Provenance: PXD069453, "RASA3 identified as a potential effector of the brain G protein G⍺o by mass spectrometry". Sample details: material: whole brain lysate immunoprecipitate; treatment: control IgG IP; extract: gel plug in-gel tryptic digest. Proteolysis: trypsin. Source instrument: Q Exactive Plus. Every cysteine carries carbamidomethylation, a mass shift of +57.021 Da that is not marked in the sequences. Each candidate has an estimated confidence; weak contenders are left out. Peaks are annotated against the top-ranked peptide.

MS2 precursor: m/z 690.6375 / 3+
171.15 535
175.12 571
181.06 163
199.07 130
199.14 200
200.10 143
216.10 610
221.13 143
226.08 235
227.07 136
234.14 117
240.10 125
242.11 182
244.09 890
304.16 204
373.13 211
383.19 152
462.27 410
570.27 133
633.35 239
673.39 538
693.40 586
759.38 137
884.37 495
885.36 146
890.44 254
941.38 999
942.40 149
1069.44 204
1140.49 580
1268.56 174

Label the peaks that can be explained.
y1+ +R 175.12 | y2+ +E 304.16 | y4+ +HE 570.27 | y7+ +PGC 884.37 | y8+ +G 941.38 | y9+ +Q 1069.44 | y10+ +A 1140.49 | y11+ +Q 1268.56 | b2+ +NE 244.09 | b3+ +E 373.13 | b2-H2O+ 226.08 | b2-NH3+ 227.07 | a2+ 216.10 | internal AQ 200.10

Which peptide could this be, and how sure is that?
1) NEEGLTSAQAQGPGCHEER - very strong

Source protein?
Microtubule-associated tumor suppressor candidate 2 homolog (Mtus2, Q3UHD3), residues 311 to 329.

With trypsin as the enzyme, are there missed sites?
Zero missed sites.

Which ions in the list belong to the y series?
y1, y2, y4, y7, y8, y9, y10 and y11.

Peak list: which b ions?
b2 and b3.